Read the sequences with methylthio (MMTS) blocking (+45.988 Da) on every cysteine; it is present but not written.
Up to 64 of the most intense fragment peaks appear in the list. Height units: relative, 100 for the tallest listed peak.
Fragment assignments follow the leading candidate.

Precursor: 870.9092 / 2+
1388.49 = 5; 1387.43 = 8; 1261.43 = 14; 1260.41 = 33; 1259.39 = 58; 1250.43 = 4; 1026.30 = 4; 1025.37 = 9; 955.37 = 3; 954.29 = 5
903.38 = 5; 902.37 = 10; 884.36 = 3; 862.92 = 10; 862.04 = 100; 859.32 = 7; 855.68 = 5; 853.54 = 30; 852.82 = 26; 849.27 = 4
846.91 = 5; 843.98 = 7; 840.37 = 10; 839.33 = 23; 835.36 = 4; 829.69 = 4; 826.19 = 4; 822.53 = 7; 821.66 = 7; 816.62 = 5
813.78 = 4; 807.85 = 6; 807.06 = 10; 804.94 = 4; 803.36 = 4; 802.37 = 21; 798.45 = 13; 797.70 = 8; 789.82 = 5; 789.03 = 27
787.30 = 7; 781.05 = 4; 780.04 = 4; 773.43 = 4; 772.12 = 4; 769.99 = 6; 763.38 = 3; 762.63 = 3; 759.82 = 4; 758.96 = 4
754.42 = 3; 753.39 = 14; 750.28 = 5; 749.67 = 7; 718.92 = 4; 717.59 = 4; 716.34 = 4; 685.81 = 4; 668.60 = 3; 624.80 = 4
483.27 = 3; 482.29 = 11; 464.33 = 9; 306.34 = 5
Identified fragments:
ion	m/z
b4	482.29
b4 13C	483.27
b6	716.34
b15-H2O++	753.39
y15++	758.96
b7	787.30
y16++	802.37
y9	839.33
y9 13C	840.37
prec-H2O++	862.04
b8-H2O	884.36
b8	902.37
b8 13C	903.38
y10	954.29
y10 13C	955.37
y11	1025.37
y11 13C	1026.30
y13	1259.39
y13 13C	1260.41
Assignment: HSEKPHADSSTASTSAK (confident)
Mods: none
Theoretical neutral mass: 1739.8075 Da
Mass error: -2.1 ppm
Intensity explained: 51%
Source protein: Uncharacterized protein (BEMITA_LOCUS5777, A0A9P0A958)
Location: 767-783
Species: Bemisia tabaci
Measured neutral mass: 1739.804 Da
Order not fixed by the main ion series: E3-K4, P5-H6, S9-K17

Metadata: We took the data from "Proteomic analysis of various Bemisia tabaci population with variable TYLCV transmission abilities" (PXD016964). Sample source (organism): Bemisia tabaci. Sample conditions: material: whole adult insects; medium: cotton seedlings. The peptides come from proteins digested with trypsin. Tandem mass spectra were obtained on LTQ Orbitrap Velos. Low-resolution MS/MS; allow 0.5 m/z on fragment masses.